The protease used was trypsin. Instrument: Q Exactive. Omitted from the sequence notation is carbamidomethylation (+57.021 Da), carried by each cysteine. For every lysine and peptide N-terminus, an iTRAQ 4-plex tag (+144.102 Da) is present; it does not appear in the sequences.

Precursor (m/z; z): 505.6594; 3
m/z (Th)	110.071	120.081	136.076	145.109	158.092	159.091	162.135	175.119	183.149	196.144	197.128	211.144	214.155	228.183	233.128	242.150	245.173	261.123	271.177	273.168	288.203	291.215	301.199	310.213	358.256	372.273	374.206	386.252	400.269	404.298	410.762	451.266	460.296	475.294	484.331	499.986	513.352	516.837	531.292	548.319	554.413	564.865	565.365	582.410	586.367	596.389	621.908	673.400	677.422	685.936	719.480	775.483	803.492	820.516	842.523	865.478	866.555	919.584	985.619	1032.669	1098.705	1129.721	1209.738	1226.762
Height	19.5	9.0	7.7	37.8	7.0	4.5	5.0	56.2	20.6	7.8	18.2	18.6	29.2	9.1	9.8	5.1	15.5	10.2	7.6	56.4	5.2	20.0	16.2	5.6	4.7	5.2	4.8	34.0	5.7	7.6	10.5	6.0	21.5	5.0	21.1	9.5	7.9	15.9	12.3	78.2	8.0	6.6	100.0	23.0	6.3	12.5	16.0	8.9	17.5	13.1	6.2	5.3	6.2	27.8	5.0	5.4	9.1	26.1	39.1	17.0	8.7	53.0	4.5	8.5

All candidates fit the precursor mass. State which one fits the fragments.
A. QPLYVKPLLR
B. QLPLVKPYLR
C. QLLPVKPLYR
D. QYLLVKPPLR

B. Matching b and y ions: 6 for A, 17 for B, 14 for C and 4 for D.

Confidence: almost certain
Marked peaks: 565.37 = y8²⁺ | 548.32 = y4 | 273.17 = b1 | 175.12 = y1 | 1129.72 = y8 | 145.11 = whole tag | 386.25 = b2 | 820.52 = y5 | 919.58 = y6 | 582.41 = int. PLVK | 460.30 = y6²⁺ | 484.33 = b6²⁺ | 183.15 = int. LP-CO | 211.14 = int. LP | 1032.67 = y7 | 621.91 = y9²⁺ | 516.84 = y7²⁺ | 245.17 = a1 | 596.39 = b4 | 531.29 = y4-NH3 | 410.76 = y5²⁺ | 261.12 = int. PY | 233.13 = int. PY-CO | 499.99 = p-NH3³⁺ | 136.08 = imm(Y) | 271.18 = y2-NH3 | 158.09 = y1-NH3 | 803.49 = y5-NH3 | 451.27 = y3 | 310.21 = int. PLV | 288.20 = y2 | 372.27 = int. VK | 842.52 = int. PLVKPY | 374.21 = int. PYL | 358.26 = a2